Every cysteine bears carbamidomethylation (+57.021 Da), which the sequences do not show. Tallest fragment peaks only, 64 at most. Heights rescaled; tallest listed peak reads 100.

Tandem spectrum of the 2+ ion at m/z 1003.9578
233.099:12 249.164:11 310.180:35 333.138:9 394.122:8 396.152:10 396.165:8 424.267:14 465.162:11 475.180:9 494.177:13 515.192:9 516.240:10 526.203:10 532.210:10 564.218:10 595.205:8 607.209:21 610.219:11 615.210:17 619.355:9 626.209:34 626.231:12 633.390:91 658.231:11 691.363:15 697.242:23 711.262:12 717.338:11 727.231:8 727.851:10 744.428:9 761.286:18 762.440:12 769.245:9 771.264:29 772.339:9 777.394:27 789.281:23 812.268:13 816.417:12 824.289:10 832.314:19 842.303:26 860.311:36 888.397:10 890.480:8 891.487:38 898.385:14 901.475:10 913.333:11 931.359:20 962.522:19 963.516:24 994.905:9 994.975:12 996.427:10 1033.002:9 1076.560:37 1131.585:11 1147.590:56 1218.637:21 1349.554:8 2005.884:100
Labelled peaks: 310.180 = y2 +YK, 633.390 = y5 +PII, 762.440 = y6 +E, 891.487 = y7 +E, 962.522 = y8 +A, 1076.560 = y9 +N, 1147.590 = y10 +A, 1218.637 = y11 +A, 691.363 = y12(2+) +Y, 233.099 = b2 +TM, 396.165 = b3 +Y, 626.209 = b5 +DD, 789.281 = b6 +Y, 860.311 = b7 +A, 931.359 = b8 +A, 744.428 = y6-18, 771.264 = b6-18, 842.303 = b7-18, 913.333 = b8-18, 761.286 = a6, 465.162 = internal DDYA
Peptide candidates: {"TMYDDYAANAEEPIIYK": 0.99}
Modifications: none
Formula: C90H131N19O31S
Precursor mass error: +1.6 ppm
Share of listed intensity explained: 48%
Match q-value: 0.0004
Protein match: Mitochondrial NADH:ubiquinone oxidoreductase 16 kDa subunit (CHLRE_08g378050v5, Q6QAY0)
Position in protein: 48-64
Taxon: Chlamydomonas reinhardtii
Precursor neutral mass: 2005.901 Da
Order not fixed by the main ion series: T1-M2, P13-I15, Y16-K17

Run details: Species sampled: Chlamydomonas reinhardtii. The protease here was trypsin. Which instrument? Q Exactive.